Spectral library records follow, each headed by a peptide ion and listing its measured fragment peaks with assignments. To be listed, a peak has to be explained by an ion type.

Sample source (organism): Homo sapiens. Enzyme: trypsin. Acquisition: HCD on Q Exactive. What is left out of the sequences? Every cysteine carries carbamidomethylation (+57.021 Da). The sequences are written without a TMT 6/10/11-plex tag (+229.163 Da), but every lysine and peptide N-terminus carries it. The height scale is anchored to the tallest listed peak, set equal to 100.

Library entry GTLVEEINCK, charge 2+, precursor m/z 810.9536
{230.170, 100} tag ion
{501.324, 42} b3
{858.479, 41} b6
{600.392, 36} b4
{729.434, 34} b5
{376.276, 30} y1
{536.308, 29} y2
{650.350, 28} y3
{388.239, 25} b2
{473.328, 24} a3
{763.435, 20} y4
{971.560, 20} b7
{1021.526, 18} y6
{892.475, 17} y5
{1120.586, 14} y7
{572.396, 8} a4
{287.191, 7} b1
{1085.599, 7} b8
{830.483, 7} a6
{360.244, 6} a2
{801.950, 6} prec-H2O^2
Posterior probability: 99%